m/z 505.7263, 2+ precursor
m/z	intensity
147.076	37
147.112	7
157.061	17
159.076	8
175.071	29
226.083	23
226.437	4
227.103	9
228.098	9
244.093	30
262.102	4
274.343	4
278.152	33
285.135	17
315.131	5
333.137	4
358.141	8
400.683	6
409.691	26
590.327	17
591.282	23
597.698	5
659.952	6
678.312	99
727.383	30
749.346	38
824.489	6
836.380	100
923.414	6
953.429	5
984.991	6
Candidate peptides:
  SSSASSPEMK, near certain
Elemental formula: C39H67N11O18S; Precursor error: -0.6 ppm; Taxon: Homo sapiens
Peaks accounted for:
836.38	y8
678.31	y6
749.35	y7
147.08	a2
278.15	y2
244.09	b3-H2O
175.07	b2
409.69	y8-H2O++
591.28	y5
157.06	b2-H2O
227.10	PE internal
159.08	SA internal
358.14	PEM internal
147.11	y1
923.41	y9
315.13	b4-H2O
333.14	b4
262.10	b3

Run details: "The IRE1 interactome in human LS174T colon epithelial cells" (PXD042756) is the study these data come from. Organism: Homo sapiens. The sample: strain: LS174T; material: colon epithelial cell line. The peptides result from digestion with trypsin. Instrument of acquisition: Q Exactive. Fragments with a clear isotope pattern were recalculated as singly charged ions.